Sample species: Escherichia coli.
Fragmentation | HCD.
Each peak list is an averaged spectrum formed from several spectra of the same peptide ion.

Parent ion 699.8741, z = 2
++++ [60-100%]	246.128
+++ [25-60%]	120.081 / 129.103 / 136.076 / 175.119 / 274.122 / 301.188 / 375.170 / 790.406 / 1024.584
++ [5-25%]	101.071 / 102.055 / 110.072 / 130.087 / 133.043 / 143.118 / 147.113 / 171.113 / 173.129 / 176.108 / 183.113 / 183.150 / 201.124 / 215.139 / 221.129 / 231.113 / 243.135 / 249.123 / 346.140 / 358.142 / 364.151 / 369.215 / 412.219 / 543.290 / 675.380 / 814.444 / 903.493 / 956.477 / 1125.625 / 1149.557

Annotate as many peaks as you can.
101.071 immonium Q, 129.103 y1-H2O, 130.087 y1-NH3, 133.043 a1, 147.113 y1, 173.129 int(IS-CO), 183.113 int(IS-H2O), 201.124 int(IS), 215.139 int(IT), 246.128 a2, 274.122 b2, 301.188 y3, 369.215 int(PISA), 375.170 b3, 412.219 y4-NH3, 543.290 y5, 814.444 y8, 1024.584 y10, 1125.625 y11

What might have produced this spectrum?
C(cam)ITPISALNQPGK
Reliability: 99%

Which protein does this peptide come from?
Succinate dehydrogenase iron-sulfur subunit (sdhB, P07014), residues 75 to 87.